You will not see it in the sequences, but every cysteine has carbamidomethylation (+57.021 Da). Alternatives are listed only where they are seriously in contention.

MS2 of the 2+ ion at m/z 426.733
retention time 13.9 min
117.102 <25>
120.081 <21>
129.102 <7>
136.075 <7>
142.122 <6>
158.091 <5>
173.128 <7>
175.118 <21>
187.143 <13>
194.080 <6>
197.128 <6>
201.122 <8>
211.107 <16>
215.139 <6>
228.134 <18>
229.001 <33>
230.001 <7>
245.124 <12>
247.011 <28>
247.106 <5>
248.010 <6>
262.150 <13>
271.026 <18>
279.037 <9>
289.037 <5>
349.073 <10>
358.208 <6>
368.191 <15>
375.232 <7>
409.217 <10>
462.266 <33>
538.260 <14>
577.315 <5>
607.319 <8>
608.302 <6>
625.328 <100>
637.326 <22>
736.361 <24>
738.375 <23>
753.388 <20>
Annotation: y1 at 175.12, y2 at 262.15, y3 at 375.23, y4 at 462.27, y5 at 625.33, y6 at 753.39, b2 at 228.13, y1-NH3 at 158.09, y2-NH3 at 245.12, y3-NH3 at 358.21, y5-H2O at 607.32, y5-NH3 at 608.30, y6-NH3 at 736.36, y6-H2O²⁺ at 368.19, b2-NH3 at 211.11, int(SL-CO) at 173.13, int(SL) at 201.12, imm(Y) at 136.08
Best match: VQYSLSR
Reliability: 0.99
Share of listed intensity explained: 53%; Backbone bonds with an ion: 6 of 6

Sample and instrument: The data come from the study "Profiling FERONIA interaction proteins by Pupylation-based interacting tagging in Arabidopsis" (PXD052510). Sample origin: Arabidopsis thaliana. Conditions of this sample: strain: Col-0; extract: anti-FLAG immunoprecipitation of pupylated proteins. The proteins had been digested by trypsin. Acquisition details: instrument Orbitrap Fusion Lumos, fragmentation HCD.